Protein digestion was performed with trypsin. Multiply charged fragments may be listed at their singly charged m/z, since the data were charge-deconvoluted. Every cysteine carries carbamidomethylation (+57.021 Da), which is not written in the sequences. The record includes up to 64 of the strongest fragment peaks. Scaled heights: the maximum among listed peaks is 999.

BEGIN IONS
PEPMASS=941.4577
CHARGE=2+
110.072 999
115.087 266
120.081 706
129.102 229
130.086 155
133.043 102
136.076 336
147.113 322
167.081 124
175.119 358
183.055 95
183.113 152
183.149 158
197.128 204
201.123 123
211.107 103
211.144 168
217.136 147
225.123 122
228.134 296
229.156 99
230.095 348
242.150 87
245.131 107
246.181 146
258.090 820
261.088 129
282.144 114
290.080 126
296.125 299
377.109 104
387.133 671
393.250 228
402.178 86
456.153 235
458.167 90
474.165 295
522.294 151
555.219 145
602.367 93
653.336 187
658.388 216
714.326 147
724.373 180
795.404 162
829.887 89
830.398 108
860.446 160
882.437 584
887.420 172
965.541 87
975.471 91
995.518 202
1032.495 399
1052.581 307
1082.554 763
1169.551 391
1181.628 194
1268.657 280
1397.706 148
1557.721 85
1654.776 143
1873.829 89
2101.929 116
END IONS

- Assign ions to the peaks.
  y1 at 147.113; y2 at 246.181; y3 at 393.250; y4 at 522.294; y5 at 653.336; y6 at 724.373; y7 at 795.404; y8 at 882.437; y9 at 995.518; y10 at 1082.554; y11 at 1181.628; y12 at 1268.657; y13 at 1397.706; y14 at 1557.721; y15 at 1654.776; b2 at 228.134; y1-H2O at 129.102; y1-NH3 at 130.086; y2-NH3 at 229.156; b2-NH3 at 211.107; internal PCE at 387.133; internal PCES at 474.165; imm F at 120.081; imm C(cam) at 133.043

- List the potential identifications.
    INPCESVSISAAMEFVK: 99%

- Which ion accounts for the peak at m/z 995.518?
  m/z 995.518 is identified as y9, representing the last 9 residues (ISAAMEFVK), charge 1+.